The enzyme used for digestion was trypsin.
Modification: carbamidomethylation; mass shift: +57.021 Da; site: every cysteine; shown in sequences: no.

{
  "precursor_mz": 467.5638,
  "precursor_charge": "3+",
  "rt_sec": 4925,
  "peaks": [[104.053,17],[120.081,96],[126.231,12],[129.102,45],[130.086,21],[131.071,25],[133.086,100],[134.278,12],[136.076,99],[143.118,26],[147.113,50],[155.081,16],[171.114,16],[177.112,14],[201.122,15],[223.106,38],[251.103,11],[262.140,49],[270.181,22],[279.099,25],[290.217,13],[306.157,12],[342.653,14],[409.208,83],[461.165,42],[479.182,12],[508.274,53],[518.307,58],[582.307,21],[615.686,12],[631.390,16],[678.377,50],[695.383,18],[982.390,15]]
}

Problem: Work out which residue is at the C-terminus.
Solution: Lysine, written K.

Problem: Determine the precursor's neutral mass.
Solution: From (m/z − 1.00728) × 3 we get 1399.670 Da.

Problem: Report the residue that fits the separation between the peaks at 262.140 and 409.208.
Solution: The residue matching the gap of 147.068 is phenylalanine (F), residue mass 147.068.

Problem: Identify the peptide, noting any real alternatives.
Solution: {"EAYDMLGIVFDK": 0.99}

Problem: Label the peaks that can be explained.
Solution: 104.053 = immonium M, 120.081 = immonium F, 129.102 = y1-H2O, 130.086 = y1-NH3, 136.076 = immonium Y, 143.118 = internal LG-CO, 147.113 = y1, 171.114 = internal LG, 251.103 = internal YD-CO, 262.140 = y2, 270.181 = internal GIV, 279.099 = internal YD, 409.208 = y3, 461.165 = b4-H2O, 479.182 = b4, 508.274 = y4, 678.377 = y6

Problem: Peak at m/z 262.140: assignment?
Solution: The ion y2 accounts for m/z 262.140: the last 2 residues (DK), charge 1+.

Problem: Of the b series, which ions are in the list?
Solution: b4.